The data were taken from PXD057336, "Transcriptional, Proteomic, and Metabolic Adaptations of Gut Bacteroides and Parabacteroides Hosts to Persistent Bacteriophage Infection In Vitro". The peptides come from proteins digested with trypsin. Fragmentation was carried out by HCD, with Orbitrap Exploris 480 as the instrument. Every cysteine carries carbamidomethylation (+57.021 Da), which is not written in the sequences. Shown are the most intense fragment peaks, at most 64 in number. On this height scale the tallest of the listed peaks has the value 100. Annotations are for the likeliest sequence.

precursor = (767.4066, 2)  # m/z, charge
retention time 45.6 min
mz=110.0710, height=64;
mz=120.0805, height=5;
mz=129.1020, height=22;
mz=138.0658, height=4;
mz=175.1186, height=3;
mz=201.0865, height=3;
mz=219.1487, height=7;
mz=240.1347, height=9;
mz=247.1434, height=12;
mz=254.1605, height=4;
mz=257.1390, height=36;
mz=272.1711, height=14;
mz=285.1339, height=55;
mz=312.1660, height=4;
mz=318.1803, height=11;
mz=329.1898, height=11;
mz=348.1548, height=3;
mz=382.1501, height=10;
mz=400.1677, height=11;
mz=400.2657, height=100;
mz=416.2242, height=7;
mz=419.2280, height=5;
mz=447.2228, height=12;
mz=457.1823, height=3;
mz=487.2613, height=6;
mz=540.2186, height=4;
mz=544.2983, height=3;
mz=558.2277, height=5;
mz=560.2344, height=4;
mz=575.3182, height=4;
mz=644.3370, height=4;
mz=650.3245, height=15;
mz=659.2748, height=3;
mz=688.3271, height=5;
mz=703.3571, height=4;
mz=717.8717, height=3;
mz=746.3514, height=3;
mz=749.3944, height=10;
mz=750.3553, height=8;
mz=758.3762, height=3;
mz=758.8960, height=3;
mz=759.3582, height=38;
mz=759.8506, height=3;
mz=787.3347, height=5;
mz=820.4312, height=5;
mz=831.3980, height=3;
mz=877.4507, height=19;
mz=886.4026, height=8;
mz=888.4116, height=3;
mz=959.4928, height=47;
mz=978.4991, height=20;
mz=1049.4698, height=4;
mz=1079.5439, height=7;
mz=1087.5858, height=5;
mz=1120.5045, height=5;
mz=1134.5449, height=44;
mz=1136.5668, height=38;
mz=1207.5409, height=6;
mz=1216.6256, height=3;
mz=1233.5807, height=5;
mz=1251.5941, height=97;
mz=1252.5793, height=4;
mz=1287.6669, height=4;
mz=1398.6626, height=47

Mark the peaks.
- 400.2657: y3 +PRK
- 959.4928: y8
- 1087.5858: y9 +K
- 544.2983: y9^2+
- 1216.6256: y10 +E
- 1287.6669: y11 +A
- 644.3370: y11^2+
- 717.8717: y12^2+ +F
- 247.1434: b2 +VF
- 318.1803: b3 +A
- 447.2228: b4 +E
- 575.3182: b5 +K
- 1134.5449: b10
- 129.1020: y1-18
- 219.1487: a2
- 419.2280: a4
- 758.8960: precursor-17^2+
- 348.1548: internal FAE
- 560.2344: internal PAEFD
- 120.0805: imm(F)

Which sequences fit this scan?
{"VFAEKPAEFDPRK": "high"}
Another precursor seems to contribute: HFDGTTGAVYASPGR, charge 2, m/z 768.36; its peaks: y1 175.1186, b2 285.1339, y3 329.1898, y4 416.2242, b4 457.1823, y5 487.2613, b5 558.2277, y6 650.3245, b6 659.2748, y7 749.3944, b8 787.3347, y8 820.4312, y9 877.4507, b9 886.4026, y10 978.4991, b10 1049.4698, y11 1079.5439, b11 1120.5045, y12 1136.5668, b12 1207.5409, y13 1251.5941, y14 1398.6626